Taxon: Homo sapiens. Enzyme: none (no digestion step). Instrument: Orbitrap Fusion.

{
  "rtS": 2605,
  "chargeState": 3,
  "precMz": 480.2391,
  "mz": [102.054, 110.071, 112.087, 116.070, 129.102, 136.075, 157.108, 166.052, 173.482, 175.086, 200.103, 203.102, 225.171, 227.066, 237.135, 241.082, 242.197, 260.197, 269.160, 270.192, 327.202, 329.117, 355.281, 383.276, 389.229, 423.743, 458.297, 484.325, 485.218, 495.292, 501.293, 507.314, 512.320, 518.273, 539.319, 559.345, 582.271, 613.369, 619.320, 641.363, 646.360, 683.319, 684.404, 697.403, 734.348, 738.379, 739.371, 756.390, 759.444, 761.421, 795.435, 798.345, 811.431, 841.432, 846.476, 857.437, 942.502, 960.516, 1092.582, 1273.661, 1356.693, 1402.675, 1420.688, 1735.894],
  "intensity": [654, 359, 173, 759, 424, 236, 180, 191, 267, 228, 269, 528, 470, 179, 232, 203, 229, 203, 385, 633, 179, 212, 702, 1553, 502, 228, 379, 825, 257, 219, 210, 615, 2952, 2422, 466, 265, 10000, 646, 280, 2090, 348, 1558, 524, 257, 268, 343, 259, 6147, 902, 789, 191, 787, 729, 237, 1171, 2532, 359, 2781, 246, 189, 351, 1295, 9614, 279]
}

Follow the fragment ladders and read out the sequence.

The 3+ precursor at m/z 480.2391 corresponds to a neutral mass of 1437.695 Da.

y ladder from the C-terminus, baseline water + proton = 19.018:
y1 166.052: +147.034 = M(+15.99)
y2 329.117: +163.065 = Y
y3 485.218: +156.101 = R
y4 582.271: +97.053 = P
y5 683.319: +101.048 = T
y6 798.345: +115.026 = D
MH+ minus the last y ion: 640.36 = an unresolved gap

b-ion ladder, read starting at the N-terminus, from a single proton (1.007):
b2 270.192: +269.185 = a gap that fits L/I + R (order open)
b3 383.276: +113.084 = L/I
b4 512.320: +129.044 = E
b5 641.363: +129.043 = E
b6 756.390: +115.027 = D
b7 857.437: +101.047 = T
b(n) 1273.661: +416.224 = an unresolved gap
From the final b ion to the whole peptide (MH+ minus water): 147.03 = M(+15.99)

Partial sequence: {269.185}LEEDTPRYM[+15.9949]. L is written for L/I.

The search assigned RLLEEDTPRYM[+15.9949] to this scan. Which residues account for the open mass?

269.185 Da is RL, whose residues add up to 269.185.
Its calculated mass is 1437.692 Da, and the precursor gives 1437.695.

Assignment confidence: high, 99%
What each peak is: {"166.052": "y1", "329.117": "y2", "485.218": "y3", "582.271": "y4", "683.319": "y5", "798.345": "y6", "270.192": "b2", "383.276": "b3", "512.320": "b4", "641.363": "b5", "756.390": "b6", "857.437": "b7", "1273.661": "b10", "518.273": "y4-CH4SO", "619.320": "y5-CH4SO", "734.348": "y6-CH4SO", "495.292": "b4-NH3", "738.379": "b6-H2O", "1092.582": "b9-H2O", "242.197": "a2", "355.281": "a3", "484.325": "a4", "613.369": "a5", "102.054": "immonium E", "112.087": "immonium R-NH3", "136.075": "immonium Y"}